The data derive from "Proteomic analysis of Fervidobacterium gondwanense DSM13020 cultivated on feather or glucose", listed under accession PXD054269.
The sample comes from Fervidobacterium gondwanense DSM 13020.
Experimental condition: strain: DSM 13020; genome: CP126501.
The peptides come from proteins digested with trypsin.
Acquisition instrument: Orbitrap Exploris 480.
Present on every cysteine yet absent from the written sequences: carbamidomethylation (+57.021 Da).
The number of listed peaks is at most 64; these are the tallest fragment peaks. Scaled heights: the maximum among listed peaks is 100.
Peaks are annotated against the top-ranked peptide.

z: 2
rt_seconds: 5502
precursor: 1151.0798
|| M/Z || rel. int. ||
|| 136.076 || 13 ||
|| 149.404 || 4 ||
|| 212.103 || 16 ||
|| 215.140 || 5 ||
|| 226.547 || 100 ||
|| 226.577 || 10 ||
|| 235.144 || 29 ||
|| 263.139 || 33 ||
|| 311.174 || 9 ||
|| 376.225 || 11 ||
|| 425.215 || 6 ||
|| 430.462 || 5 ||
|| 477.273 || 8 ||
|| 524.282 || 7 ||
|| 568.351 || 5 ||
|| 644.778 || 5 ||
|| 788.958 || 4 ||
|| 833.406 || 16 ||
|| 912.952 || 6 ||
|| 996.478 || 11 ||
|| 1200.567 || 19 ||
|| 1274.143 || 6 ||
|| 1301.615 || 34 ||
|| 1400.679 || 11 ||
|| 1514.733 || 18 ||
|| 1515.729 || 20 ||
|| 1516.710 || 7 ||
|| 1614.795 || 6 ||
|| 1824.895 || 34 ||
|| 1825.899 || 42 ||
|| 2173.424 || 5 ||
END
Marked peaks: 833.406 -> y8, 996.478 -> y9, 1200.567 -> y11, 1301.615 -> y12, 1400.679 -> y13, 1514.733 -> y14, 1824.895 -> y17, 912.952 -> y17^2+, 263.139 -> b2, 376.225 -> b3, 477.273 -> b4, 235.144 -> a2, 212.103 -> int PN, 215.140 -> int LT, 311.174 -> int PNV, 425.215 -> int PNVN, 524.282 -> int PNVNV, 136.076 -> Y immonium, 1515.729 -> y14 iso1, 1825.899 -> y17 iso1
Best match: YVLTPNVNVTGFYGTLTGNDR, strong
Mods: none | Chemical formula: C103H157N27O33 | Mass error: +0.6 ppm | Bond coverage: 9 of 20 | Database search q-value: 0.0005 | Source protein: Uncharacterized protein (SAMN02745226_00382, A0A1M7S047) | Species: Fervidobacterium gondwanense | Precursor neutral mass: 2300.145 Da | Order not shown by the fragments: Y1-V2, P5-V7, G11-F12, G14-R21